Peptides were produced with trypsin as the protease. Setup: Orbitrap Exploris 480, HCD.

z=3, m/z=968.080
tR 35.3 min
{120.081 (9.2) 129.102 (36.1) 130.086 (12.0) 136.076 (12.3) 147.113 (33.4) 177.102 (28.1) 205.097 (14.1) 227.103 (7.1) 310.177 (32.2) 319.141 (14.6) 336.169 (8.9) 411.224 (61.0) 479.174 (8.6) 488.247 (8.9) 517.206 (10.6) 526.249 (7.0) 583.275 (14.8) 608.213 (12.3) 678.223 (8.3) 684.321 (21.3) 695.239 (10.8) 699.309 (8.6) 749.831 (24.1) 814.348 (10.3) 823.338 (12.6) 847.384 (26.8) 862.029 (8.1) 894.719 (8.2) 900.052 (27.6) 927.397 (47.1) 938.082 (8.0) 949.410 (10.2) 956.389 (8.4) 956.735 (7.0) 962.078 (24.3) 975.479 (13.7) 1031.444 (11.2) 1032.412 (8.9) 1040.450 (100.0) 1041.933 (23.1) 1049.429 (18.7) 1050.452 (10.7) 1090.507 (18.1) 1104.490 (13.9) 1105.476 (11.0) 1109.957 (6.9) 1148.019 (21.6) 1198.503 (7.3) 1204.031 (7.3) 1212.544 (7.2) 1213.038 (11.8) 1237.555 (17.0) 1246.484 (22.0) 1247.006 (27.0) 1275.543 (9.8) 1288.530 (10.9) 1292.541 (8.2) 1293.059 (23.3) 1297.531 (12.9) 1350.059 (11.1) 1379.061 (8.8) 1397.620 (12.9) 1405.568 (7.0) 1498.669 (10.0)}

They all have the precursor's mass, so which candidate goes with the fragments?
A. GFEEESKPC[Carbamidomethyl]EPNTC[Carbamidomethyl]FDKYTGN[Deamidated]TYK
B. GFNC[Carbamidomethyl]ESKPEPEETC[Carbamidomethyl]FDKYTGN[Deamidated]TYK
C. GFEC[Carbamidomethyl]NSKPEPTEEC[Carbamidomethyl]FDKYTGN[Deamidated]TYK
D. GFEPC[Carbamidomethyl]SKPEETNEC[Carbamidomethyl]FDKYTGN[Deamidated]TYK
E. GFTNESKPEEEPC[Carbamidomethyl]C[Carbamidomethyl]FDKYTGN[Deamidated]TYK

B
Looking at matched b and y ions, we get 18 for A, 32 for B, 24 for C, 16 for D and 16 for E.

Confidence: very strong, 99%
Fragment annotation: [(120.08, "imm F"), (129.10, "y_1-H2O"), (130.09, "y_1-NH3"), (136.08, "imm Y"), (147.11, "y_1"), (177.10, "a_2"), (205.10, "b_2"), (227.10, "int PE"), (310.18, "y_2"), (319.14, "b_3"), (411.22, "y_3"), (479.17, "b_4"), (488.25, "y_8++"), (526.25, "y_4"), (583.28, "y_5"), (608.21, "b_5"), (678.22, "b_6-NH3"), (684.32, "y_6"), (695.24, "b_6"), (699.31, "y_11++"), (749.83, "y_12++"), (814.35, "y_13++"), (823.34, "b_7"), (847.38, "y_7"), (862.03, "y_21+++"), (900.05, "y_22+++"), (927.40, "y_15++"), (962.08, "p-H2O+++"), (975.48, "y_8"), (1031.44, "b_9-H2O"), (1032.41, "b_9-NH3"), (1040.45, "y_17++"), (1049.43, "b_9"), (1090.51, "y_9"), (1104.49, "y_18++"), (1109.96, "b_18++"), (1148.02, "y_19++"), (1204.03, "y_20-NH3++"), (1212.54, "y_20++"), (1213.04, "y_20++ M+1"), (1237.56, "y_10"), (1246.48, "b_21++"), (1275.54, "b_11"), (1288.53, "b_22-NH3++"), (1292.54, "y_21++"), (1397.62, "y_11"), (1498.67, "y_12")]